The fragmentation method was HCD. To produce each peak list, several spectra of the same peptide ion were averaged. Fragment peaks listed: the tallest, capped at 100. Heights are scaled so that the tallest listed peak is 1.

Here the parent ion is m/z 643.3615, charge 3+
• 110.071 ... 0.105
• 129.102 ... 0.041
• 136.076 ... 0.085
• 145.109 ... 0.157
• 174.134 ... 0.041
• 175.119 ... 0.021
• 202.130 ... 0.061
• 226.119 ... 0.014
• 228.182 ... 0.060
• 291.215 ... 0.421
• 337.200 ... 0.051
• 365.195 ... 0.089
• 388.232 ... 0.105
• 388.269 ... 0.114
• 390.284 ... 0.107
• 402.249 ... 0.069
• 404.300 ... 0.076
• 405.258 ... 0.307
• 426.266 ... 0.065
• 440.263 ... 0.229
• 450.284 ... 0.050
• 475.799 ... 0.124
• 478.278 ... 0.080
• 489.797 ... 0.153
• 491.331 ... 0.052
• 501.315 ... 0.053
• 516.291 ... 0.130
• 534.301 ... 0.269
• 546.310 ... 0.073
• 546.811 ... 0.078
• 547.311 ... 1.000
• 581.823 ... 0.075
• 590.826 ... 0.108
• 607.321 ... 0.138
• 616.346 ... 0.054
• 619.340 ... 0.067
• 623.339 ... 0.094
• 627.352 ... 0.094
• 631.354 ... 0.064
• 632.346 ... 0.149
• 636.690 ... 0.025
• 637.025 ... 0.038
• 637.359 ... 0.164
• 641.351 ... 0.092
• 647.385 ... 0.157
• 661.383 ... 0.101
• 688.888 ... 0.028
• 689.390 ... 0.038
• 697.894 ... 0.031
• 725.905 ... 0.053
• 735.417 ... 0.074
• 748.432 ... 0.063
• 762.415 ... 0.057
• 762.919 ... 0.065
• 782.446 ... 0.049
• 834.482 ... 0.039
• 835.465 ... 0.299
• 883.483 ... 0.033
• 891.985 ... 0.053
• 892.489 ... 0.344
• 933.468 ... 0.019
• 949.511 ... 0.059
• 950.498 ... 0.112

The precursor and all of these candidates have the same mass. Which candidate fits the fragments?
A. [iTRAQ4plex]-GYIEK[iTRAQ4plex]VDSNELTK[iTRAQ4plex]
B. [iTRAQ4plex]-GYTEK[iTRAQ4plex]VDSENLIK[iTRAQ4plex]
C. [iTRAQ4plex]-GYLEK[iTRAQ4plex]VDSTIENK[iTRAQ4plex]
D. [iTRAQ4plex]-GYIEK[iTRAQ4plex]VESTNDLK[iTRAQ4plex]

Best fit: C

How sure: 0.99
Fragment assignments:
imm Y	136.076
cleaved tag	145.109
a1	174.134
b1	202.130
y1	291.215
a2	337.200
b2	365.195
y2-NH3	388.232
int(EK[iTRAQ4plex])	402.249
y2	405.258
b5^2	440.263
a3	450.284
b3	478.278
b6^2	489.797
int(EK[iTRAQ4plex]V)	501.315
y3-H2O	516.291
y3	534.301
b7^2	547.311
b8-H2O^2	581.823
b8^2	590.826
b4	607.321
int(EK[iTRAQ4plex]VD)	616.346
b9-H2O^2	632.346
prec-H2O^3	637.359
b9^2	641.351
y4	647.385
y9^2	661.383
b10-H2O^2	688.888
b10-H2O^2+i	689.390
b10^2	697.894
y10^2	725.905
y5	748.432
b11^2	762.415
b11^2+i	762.919
y11^2	782.446
y6	835.465
y7-NH3	933.468
y7	950.498